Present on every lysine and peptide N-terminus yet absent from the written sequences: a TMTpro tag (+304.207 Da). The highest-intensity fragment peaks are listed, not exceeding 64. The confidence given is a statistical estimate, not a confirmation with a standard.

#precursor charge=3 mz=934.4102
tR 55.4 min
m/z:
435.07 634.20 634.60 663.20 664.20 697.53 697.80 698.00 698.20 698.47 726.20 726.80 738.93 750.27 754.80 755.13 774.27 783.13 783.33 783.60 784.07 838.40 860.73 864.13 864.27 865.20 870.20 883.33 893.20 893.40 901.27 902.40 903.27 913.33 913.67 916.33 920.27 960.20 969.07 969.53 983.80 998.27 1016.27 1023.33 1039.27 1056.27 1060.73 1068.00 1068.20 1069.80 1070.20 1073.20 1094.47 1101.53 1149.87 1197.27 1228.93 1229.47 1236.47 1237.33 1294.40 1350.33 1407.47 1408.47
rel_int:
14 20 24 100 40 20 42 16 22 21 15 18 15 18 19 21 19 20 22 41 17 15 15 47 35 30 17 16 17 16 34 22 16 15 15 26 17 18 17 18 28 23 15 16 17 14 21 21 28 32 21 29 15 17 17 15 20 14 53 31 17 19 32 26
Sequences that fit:
* GFGDGYN[Deamidated]GYGGGPGGGN[Deamidated]FGGSPGYGGGR (0.65)
Neutral mass: 2800.209 Da
Annotation: {"663.20": "y7", "750.27": "y8", "864.13": "y10", "697.80": "y16++", "726.20": "y17++", "754.80": "y18++", "783.60": "y19++", "893.20": "y21++", "901.27": "b6", "1016.27": "b7", "1236.47": "b9", "1407.47": "b12", "838.40": "b16++", "969.53": "b18++", "1069.80": "b21++", "1228.93": "b24++", "883.33": "b6-H2O", "998.27": "b19++ or b7-H2O", "1060.73": "y24++ or b21-H2O++", "664.20": "y7 isotope", "902.40": "b6 isotope", "1237.33": "b9 isotope", "1408.47": "b12 isotope"}

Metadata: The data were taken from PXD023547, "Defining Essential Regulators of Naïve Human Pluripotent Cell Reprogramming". Origin (species): Homo sapiens. Conditions of this sample: material: pluripotent stem cell chromatin; extract: anti-PCGF3+5 chromatin immunoprecipitation (RIME). Digested with trypsin. Fragment spectra were generated by CID and measured on Orbitrap Fusion Lumos. Fragment m/z values are accurate only to about 0.5.